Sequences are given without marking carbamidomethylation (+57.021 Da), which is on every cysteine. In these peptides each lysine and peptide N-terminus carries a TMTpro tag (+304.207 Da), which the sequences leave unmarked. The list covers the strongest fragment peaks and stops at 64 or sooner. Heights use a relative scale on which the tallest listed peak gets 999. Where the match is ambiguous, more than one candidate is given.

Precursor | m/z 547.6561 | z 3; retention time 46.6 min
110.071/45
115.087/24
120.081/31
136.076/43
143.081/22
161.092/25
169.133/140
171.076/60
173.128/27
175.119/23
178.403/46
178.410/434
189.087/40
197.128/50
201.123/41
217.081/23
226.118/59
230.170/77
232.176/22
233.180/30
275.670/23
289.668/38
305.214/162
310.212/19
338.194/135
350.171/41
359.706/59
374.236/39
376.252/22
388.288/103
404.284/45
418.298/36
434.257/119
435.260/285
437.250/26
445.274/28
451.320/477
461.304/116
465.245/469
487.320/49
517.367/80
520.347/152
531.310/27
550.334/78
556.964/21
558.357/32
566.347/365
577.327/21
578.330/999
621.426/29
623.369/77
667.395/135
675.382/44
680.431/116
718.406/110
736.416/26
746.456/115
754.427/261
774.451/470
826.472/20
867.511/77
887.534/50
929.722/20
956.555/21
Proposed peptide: CLPVLSTDK
Est. probability: 99%
Formula: C60[13C]14H127N13[15N]4O21S
Theoretical neutral mass: 1639.9464 Da
Backbone bonds with an ion: 8 of 8
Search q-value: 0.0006
Source protein: COP9 signalosome complex subunit 6 (COPS6, Q7L5N1)
Position in protein: 266-274
Protein's organism: Homo sapiens
Peptide ends: one end was not made by the enzyme
Fragment matches:
161.092  int ST-CO
169.133  int PV-CO
171.076  int ST-H2O
173.128  int LS-CO
189.087  int ST
197.128  int PV
201.123  int LS
217.081  int TD
305.214  intact tag
310.212  int LPV
434.257  y5(2+)
437.250  a1
451.320  y1
465.245  b1
550.334  a2
566.347  y2
578.330  b2
667.395  y3
675.382  b3
736.416  y4-H2O
746.456  a4
754.427  y4
774.451  b4
867.511  y5
887.534  b5
956.555  b6-H2O

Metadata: Taxon: Homo sapiens. The sample: strain: HCT116; material: cell lysate; extract: soluble fraction after 48-58 °C heat gradient; multiplexed treatments: water control, O-acetyl-ADP-ribose, ADP-ribose, nicotinamide, NAD, AMP (1 mM each). Digestion enzyme: trypsin. Setup: Orbitrap Fusion Lumos, HCD.